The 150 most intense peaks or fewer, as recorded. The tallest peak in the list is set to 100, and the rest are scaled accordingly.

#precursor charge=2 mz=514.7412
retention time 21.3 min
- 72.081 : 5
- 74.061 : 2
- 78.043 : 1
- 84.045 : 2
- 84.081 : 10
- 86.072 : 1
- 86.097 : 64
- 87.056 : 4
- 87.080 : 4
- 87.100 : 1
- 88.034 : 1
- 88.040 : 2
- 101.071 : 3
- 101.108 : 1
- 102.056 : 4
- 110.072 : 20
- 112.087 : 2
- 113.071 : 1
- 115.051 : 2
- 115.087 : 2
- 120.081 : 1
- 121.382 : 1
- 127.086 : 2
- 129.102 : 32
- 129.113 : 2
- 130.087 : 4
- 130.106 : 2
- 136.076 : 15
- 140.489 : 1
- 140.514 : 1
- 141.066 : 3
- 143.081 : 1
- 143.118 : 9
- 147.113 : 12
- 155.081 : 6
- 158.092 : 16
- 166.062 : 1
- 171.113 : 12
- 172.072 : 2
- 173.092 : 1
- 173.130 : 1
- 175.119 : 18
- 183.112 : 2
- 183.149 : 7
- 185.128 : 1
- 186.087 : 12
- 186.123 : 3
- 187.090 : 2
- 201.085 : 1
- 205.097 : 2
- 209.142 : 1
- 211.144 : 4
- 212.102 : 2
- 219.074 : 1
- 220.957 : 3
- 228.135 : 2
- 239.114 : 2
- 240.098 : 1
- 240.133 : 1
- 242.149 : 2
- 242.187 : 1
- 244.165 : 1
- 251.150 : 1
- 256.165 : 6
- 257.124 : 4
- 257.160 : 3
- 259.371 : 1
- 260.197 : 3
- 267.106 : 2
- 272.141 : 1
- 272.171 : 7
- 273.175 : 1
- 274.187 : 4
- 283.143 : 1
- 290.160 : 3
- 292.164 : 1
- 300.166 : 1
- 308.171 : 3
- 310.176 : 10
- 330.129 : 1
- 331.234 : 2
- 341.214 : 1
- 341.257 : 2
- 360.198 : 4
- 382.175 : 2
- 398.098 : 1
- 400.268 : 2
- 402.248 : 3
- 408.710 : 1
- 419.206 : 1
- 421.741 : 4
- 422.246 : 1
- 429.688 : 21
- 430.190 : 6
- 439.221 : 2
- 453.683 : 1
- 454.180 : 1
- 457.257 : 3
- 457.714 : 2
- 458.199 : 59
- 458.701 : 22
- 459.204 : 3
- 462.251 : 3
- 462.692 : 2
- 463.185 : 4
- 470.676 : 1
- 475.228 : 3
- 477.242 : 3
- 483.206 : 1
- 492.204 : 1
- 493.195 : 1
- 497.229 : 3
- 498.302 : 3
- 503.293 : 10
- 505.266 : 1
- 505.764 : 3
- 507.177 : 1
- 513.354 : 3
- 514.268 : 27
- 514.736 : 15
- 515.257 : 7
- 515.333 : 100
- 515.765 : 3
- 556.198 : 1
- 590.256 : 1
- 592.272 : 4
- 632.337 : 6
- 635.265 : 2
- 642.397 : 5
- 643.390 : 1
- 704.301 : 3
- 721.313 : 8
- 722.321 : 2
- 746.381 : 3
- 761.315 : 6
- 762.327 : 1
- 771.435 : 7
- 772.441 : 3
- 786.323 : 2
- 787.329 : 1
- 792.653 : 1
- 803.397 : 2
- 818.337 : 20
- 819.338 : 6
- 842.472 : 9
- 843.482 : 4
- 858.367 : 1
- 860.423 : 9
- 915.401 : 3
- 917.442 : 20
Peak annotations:
175.119,y1
360.198,y4
475.228,y5
590.256,y6
704.301,y8
761.315,y9
818.337,y10
915.401,y11
458.199,y11^2+
211.144,b2
158.092,y1-NH3
183.149,a2
172.072,int. GGG
212.102,int. PGG
86.097,immonium L/I
88.040,immonium D
112.087,immonium R-NH3
129.113,immonium R
87.100,immonium L/I 13C
458.701,y11^2+ 13C
459.204,y11^2+ 13C2
819.338,y10 13C
Peptide call: LPGGGGDDGAGR - very high
PTMs: none
Precursor mass error: -0.4 ppm
Matched intensity: 29%
Bonds covered: 8 of 11
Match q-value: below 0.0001
Protein: Uncharacterized protein C9orf40 (C9orf40, Q8IXQ3)
Location: 117-128
Species: Homo sapiens
Apparently also in the isolation window: NAAEELKPR, 2+, precursor 514.28. Ions: b2 186.087, b3 257.124, y2 272.171, y3 400.268, y4 513.354, y5 642.397, y6 771.435, y7 842.472

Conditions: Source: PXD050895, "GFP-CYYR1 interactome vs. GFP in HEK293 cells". The sample analysed here came from Homo sapiens. Experimental condition: strain: HEK293; material: cell lysate; extract: GFP-Trap affinity pull-down. For digestion, trypsin was used. MS2 spectra: HCD, acquired on Q Exactive HF-X.